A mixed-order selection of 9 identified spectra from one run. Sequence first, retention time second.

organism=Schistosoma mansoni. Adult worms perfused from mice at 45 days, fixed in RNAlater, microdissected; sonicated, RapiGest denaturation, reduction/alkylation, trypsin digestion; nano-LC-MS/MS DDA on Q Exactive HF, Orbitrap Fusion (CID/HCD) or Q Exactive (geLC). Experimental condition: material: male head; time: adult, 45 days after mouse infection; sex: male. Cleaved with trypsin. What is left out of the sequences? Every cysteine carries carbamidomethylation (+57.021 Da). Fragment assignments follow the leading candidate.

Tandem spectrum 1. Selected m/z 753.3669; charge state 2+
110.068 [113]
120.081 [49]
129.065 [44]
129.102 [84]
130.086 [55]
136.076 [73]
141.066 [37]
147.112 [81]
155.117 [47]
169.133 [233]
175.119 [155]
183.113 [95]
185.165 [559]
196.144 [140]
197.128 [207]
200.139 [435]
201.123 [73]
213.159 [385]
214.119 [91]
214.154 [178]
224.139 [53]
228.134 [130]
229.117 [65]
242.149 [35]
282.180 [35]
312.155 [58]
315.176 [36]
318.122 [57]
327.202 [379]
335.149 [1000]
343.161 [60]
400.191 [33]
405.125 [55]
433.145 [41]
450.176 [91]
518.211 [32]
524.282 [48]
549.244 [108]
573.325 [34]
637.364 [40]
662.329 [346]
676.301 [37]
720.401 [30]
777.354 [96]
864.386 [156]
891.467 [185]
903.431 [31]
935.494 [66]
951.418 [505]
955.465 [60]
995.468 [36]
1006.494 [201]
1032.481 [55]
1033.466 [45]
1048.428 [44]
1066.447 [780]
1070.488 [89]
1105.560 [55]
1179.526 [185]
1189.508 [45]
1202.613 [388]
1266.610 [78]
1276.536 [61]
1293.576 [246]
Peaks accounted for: y1 175.119, a2 185.165, internal NI-CO 200.139, internal ID-CO 201.123, b2 213.159, internal VN 214.119, internal NI 228.134, internal ID 229.117, y2-NH3 318.122, b3 327.202, y2 335.149, internal NID 343.161, internal DSSD 405.125, y3-NH3 433.145, y3 450.176, y4 549.244, y5 662.329, y6 777.354, y7 864.386, y8 951.418, y9-H2O 1048.428, y9 1066.447, y10 1179.526, y11-NH3 1276.536, y11 1293.576
Match: LVNIDSSDIVDCR
ID confidence: 0.99
Could also be: -
Recorded at 95.2 min

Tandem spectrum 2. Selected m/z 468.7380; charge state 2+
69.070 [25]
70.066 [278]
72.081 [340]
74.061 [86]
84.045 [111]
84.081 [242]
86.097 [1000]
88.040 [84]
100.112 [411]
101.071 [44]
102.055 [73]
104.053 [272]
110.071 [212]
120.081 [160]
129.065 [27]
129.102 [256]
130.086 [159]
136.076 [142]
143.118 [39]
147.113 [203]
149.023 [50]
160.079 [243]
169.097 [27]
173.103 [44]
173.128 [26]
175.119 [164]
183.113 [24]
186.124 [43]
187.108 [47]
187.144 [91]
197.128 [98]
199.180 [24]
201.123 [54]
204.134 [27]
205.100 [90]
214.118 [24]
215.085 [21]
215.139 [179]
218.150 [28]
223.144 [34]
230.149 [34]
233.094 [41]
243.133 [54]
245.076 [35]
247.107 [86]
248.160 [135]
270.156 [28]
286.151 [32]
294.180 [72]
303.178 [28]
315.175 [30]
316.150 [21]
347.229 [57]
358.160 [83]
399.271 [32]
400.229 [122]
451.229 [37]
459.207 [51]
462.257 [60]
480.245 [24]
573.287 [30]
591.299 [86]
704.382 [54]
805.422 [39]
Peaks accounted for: immonium V 72.081, immonium T 74.061, immonium E-H2O 84.045, immonium K-NH3 84.081, immonium L/I 86.097, immonium D 88.040, immonium E 102.055, immonium M 104.053, y1-H2O 129.102, y1-NH3 130.086, y1 147.113, a2 205.100, b2-H2O 215.085, y2-H2O 230.149, b2 233.094, y2 248.160, internal DVT 316.150, y3 347.229, internal IED 358.160, internal TIED 459.207, y4 462.257, y5-H2O 573.287, y5 591.299, y6 704.382, y7 805.422
Match: MTIEDVTK
ID confidence: 0.99
Could also be: -
Recorded at 49.7 min

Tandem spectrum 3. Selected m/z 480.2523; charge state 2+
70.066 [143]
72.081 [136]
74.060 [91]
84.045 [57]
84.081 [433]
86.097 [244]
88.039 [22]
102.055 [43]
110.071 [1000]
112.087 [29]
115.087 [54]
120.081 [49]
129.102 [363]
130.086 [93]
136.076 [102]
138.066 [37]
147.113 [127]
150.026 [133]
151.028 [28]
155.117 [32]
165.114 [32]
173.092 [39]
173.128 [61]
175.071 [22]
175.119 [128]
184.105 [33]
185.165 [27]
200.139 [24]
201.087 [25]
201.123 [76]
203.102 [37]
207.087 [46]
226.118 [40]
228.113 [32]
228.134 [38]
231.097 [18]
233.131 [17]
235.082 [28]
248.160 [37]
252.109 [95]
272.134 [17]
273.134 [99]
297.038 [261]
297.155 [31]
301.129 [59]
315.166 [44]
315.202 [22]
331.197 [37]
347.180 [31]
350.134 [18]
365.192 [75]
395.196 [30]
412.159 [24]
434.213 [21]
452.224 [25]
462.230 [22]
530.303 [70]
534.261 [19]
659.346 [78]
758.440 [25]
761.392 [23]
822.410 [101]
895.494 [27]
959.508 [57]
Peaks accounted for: immonium T 74.060, immonium K-NH3 84.081, immonium L/I 86.097, immonium H 110.071, y1-H2O 129.102, y1-NH3 130.086, y1 147.113, b2-NH3 235.082, y2 248.160, b2 252.109, internal NIS-H2O 297.155, internal NIS 315.166, y3-CH4SO 331.197, b3-H2O 347.180, b3 365.192, y3 395.196, b4-H2O 434.213, b4 452.224, y7-CH4SO 758.440
Match: HNISIM[+15.9949]TK
ID confidence: 0.99
Could also be: -
Recorded at 16.1 min

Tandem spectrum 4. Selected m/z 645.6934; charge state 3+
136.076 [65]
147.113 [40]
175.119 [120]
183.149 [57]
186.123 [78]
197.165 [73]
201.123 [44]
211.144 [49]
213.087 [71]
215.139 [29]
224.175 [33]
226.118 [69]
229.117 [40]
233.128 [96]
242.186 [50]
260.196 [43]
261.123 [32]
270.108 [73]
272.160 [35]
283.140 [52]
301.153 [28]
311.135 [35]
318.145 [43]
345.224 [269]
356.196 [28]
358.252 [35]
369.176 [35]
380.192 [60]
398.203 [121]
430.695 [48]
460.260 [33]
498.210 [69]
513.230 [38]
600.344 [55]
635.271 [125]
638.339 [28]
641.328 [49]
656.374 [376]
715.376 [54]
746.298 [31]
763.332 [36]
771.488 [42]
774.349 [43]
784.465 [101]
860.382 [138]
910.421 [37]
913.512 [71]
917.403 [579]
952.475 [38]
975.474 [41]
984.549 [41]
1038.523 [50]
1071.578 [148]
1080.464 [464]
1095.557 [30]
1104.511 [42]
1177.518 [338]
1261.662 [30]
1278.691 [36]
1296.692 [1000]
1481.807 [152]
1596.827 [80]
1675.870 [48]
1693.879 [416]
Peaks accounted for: y1 175.119, internal IP-CO 183.149, internal GK 186.123, internal DI-CO 201.123, internal IP 211.144, internal PD 213.087, b2-H2O 224.175, internal PQ 226.118, internal DI 229.117, b2 242.186, internal PDG 270.108, y3 345.224, internal PDGK 398.203, internal PQSAE 513.230, internal PQSAEK 641.328, y6 656.374, y7 784.465, y8 913.512, y9 984.549, y10 1071.578, y12-H2O 1278.691, y12 1296.692, y14 1481.807, y15 1596.827, y16-H2O 1675.870, y16 1693.879
Match: KIPDGKPQSAEKPVDIGR
ID confidence: 0.99
Could also be: -
Recorded at 33.9 min

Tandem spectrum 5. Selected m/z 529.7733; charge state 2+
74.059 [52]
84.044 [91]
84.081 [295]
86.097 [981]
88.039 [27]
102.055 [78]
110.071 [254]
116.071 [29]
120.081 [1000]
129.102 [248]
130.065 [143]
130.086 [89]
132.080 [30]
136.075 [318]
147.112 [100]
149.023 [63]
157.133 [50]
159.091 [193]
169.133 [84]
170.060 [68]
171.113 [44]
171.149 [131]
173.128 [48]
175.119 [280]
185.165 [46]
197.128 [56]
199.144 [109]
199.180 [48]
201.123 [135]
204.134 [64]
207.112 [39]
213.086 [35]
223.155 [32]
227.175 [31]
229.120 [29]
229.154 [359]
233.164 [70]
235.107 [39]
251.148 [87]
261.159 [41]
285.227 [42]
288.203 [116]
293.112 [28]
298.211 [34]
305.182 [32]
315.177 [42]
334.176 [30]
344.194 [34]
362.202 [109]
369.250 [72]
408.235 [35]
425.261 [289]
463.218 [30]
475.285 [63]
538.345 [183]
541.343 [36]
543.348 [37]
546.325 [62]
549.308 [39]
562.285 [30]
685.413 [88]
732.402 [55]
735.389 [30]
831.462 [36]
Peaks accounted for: a1 84.044, immonium L/I 86.097, immonium D 88.039, immonium H 110.071, immonium F 120.081, y1 175.119, internal LH-CO 223.155, internal FL-CO 233.164, internal LH 251.148, internal FL 261.159, y2 288.203, y3-NH3 408.235, y3 425.261, y4 538.345, y5 685.413
Match: [-17.0265]-QDFFLHLR
ID confidence: 0.99
Could also be: -
Recorded at 135.6 min

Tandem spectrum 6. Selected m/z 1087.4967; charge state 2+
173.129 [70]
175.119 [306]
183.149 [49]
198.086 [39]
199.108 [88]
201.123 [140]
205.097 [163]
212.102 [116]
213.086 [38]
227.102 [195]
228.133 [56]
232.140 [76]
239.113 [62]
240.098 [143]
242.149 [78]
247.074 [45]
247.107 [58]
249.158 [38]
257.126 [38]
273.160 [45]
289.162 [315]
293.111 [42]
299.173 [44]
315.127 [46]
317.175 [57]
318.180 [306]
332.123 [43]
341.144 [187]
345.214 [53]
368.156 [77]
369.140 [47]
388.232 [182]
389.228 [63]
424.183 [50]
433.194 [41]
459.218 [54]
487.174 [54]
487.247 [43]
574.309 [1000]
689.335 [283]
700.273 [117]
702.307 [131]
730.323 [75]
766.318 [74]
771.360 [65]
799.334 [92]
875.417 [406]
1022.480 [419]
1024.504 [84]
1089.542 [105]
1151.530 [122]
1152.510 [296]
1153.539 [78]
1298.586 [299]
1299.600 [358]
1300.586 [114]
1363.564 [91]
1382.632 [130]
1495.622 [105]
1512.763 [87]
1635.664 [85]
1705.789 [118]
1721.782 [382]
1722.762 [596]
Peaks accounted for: y1 175.119, internal PE-CO 199.108, b2 205.097, internal PE 227.102, y2 232.140, internal GIA 242.149, y3 289.162, b3 318.180, internal PEN 341.144, y4 388.232, internal FEF 424.183, y5 574.309, y6 689.335, y7 875.417, y8 1022.480, y9 1151.530, b10 1152.510, y10 1298.586, y10 M+1 1299.600, b14-CH4SO 1722.762
Match: FGIAPENM[+15.9949]FEFWDWVGGR
ID confidence: 0.99
Could also be: -
Recorded at 199.2 min

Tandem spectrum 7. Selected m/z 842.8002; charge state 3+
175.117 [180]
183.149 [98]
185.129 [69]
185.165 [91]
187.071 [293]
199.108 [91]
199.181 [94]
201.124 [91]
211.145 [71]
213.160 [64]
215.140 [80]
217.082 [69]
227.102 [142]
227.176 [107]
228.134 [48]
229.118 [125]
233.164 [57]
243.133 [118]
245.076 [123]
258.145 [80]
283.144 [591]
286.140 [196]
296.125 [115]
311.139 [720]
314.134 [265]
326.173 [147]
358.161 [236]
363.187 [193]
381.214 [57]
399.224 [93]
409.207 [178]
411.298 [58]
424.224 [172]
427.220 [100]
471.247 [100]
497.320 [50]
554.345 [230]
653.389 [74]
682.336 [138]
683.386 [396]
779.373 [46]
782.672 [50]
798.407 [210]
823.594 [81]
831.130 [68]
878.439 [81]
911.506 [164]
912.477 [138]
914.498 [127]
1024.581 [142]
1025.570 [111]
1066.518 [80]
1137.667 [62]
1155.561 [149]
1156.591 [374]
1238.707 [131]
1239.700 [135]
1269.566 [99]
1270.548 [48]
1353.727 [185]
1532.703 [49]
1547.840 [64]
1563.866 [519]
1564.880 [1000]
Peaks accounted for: y1 175.117, a2 283.144, internal PES-H2O 296.125, b2 311.139, internal PES 314.134, internal PLD 326.173, internal IDE 358.161, b3 424.224, internal LPES 427.220, internal LIDE 471.247, y4 497.320, y5 554.345, internal PLDTLL 653.389, y6 683.386, y7 798.407, y8 911.506, y9 1024.581, y10 1137.667, y11 1238.707, y11 M+1 1239.700, y12 1353.727, y14 1563.866
Match: YFILPESLPLDTLLIDEGPPKR
ID confidence: 0.99
Could also be: -
Recorded at 194.1 min

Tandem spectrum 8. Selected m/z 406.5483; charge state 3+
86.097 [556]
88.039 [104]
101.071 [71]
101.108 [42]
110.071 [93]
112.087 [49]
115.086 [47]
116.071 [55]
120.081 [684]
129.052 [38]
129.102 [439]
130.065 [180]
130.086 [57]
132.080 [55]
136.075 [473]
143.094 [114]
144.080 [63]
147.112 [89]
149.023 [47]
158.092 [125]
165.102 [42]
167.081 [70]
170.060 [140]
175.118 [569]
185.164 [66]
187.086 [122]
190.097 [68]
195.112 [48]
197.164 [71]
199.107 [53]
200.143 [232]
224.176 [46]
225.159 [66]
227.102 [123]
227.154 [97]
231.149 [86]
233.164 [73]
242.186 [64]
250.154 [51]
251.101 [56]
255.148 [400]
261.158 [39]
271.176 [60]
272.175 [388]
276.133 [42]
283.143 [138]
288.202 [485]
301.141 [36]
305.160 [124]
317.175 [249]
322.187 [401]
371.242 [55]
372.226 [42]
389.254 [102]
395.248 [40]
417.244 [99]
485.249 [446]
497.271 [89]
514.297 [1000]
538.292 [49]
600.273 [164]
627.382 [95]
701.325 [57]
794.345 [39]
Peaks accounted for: immonium L/I 86.097, immonium D 88.039, immonium Q 101.071, a1 101.108, immonium R-NH3 112.087, immonium F 120.081, immonium Y 136.075, y1-NH3 158.092, y1 175.118, b2-H2O 224.176, b2-NH3 225.159, internal LF-CO 233.164, b2 242.186, b4-H2O²⁺ 250.154, internal LF 261.158, internal FQ 276.133, y2-NH3 305.160, y2 322.187, b3-H2O 371.242, b3-NH3 372.226, b3 389.254, y3 485.249, y4 600.273, y5 701.325
Match: KLFQTDYFR
ID confidence: 0.99
Could also be: -
Recorded at 79.9 min

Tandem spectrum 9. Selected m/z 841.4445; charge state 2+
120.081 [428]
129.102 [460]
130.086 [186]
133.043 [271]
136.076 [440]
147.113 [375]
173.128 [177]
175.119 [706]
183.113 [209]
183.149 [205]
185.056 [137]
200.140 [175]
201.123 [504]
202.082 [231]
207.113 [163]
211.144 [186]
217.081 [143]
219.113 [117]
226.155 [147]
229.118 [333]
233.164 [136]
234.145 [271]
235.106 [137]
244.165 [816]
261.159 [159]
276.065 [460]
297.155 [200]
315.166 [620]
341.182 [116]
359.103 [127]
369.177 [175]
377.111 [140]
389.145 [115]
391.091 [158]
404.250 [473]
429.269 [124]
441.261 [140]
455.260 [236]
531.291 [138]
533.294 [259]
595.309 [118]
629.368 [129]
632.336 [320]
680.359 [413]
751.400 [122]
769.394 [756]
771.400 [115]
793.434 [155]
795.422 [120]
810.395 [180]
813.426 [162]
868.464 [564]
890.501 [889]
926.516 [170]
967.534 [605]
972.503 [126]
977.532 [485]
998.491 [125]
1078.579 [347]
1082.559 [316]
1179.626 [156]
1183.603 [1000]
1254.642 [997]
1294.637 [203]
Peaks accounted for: a2 173.128, y1 175.119, b2-H2O 183.113, b2 201.123, b3-H2O 297.155, b3 315.166, y4 531.291, y5 632.336, y6 769.394, y7 868.464, y8 967.534, y9 1082.559, y10 1183.603, y11 1254.642
Match: LSNLATDVVHTLQDR
ID confidence: 0.99
Could also be: -
Likely co-fragmented peptide: IDCDTTSPLFEGLSK (2+, m/z 841.90): y1 147.113, b2 229.118, y2 234.145, y4 404.250, y5 533.294, y6 680.359, y8 890.501, y9 977.532, y10 1078.579, y11 1179.626
Recorded at 116.5 min